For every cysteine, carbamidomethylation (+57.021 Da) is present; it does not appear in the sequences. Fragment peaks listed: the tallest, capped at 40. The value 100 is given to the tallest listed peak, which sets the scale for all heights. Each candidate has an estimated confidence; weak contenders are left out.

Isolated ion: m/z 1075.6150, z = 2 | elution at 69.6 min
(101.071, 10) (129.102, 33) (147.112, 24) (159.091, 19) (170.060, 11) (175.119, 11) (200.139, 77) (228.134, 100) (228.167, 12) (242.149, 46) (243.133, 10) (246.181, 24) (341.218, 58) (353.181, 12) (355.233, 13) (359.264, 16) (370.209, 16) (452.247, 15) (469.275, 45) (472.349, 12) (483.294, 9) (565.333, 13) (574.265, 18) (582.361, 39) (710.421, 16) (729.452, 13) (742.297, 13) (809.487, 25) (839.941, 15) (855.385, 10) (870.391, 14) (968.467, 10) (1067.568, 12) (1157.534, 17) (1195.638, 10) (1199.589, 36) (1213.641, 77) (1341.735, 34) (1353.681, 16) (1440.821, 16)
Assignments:
* 147.112 = y1+
* 246.181 = y2+
* 359.264 = y3+
* 472.349 = y4+
* 729.452 = y6+
* 1213.641 = y11+
* 1341.735 = y12+
* 228.134 = b2+
* 341.218 = b3+
* 469.275 = b4+
* 582.361 = b5+
* 710.421 = b6+
* 809.487 = b7+
* 839.941 = b15++
* 129.102 = y1-H2O+
* 1195.638 = y11-H2O+
* 452.247 = b4-NH3+
* 565.333 = b5-NH3+
* 200.139 = a2+
* 242.149 = int LQ
* 243.133 = int EL
* 355.233 = int ILQ
* 370.209 = int QLQ
* 483.294 = int LQLQ
* 101.071 = immonium Q
Assignment: NILQLQVKPSANDQELLVK
How sure: 99%
Also possible: nothing close
Modified residues: none; Calculated mass: 2149.2107 Da; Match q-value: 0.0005; Taxon: Homo sapiens; Neutral mass: 2149.215 Da; Termini: one end was not made by the enzyme; Residues whose order the peaks leave open: N1-I2, P9-D13, Q14-E15

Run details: The study's record names Mycobacterium tuberculosis and Homo sapiens. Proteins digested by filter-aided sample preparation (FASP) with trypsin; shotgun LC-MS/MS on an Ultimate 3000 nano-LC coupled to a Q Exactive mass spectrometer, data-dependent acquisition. The protein sample was treated with trypsin for digestion. Instrument and fragmentation method: Q Exactive, HCD.